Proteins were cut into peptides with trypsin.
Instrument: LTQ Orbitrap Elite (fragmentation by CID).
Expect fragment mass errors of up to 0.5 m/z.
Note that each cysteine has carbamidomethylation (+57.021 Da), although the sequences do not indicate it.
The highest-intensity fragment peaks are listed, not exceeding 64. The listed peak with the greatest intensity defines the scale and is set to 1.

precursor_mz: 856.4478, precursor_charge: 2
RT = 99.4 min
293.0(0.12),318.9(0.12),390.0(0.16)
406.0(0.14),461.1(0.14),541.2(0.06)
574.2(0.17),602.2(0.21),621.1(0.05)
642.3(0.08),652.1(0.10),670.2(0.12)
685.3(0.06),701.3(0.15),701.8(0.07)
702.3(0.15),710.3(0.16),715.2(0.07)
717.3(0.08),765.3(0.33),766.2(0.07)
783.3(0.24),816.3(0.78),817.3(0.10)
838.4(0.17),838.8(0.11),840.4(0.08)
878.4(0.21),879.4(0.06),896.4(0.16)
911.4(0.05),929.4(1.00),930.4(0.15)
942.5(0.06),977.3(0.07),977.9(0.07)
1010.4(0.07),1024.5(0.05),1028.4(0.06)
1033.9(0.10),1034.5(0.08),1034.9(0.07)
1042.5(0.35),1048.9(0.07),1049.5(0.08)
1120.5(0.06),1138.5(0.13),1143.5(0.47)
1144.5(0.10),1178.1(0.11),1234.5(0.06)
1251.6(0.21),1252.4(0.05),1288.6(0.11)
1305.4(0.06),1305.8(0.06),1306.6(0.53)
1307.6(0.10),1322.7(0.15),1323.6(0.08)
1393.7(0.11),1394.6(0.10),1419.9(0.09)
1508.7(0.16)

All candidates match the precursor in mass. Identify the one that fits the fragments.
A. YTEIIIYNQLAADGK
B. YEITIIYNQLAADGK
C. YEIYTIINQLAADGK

Answer: C
For the b and y ions, the match counts are 13 for A, 18 for B and 23 for C.

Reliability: 0.99
Ion assignments: {"318.9": "y3+", "390.0": "y4+", "461.1": "y5+", "574.2": "y6+", "702.3": "y7+", "816.3": "y8+", "929.4": "y9+", "1042.5": "y10+", "1143.5": "y11+", "1306.6": "y12+", "1419.9": "y13+", "710.3": "y13++", "293.0": "b2+", "406.0": "b3+", "670.2": "b5+", "783.3": "b6+", "896.4": "b7+", "1010.4": "b8+", "1138.5": "b9+", "1251.6": "b10+", "1322.7": "b11+", "1393.7": "b12+", "1508.7": "b13+", "685.3": "y7-NH3+", "911.4": "y9-H2O+", "1024.5": "y10-H2O+", "1288.6": "y12-H2O+", "701.3": "y13-H2O++", "652.1": "b5-H2O+", "765.3": "b6-H2O+", "878.4": "b7-H2O+", "1120.5": "b9-H2O+", "1234.5": "b10-NH3+", "541.2": "a4+", "642.3": "a5+", "766.2": "b6-H2O+ isotope", "817.3": "y8+ isotope", "930.4": "y9+ isotope", "1144.5": "y11+ isotope", "1252.4": "b10+ isotope", "1307.6": "y12+ isotope", "1323.6": "b11+ isotope", "1394.6": "b12+ isotope"}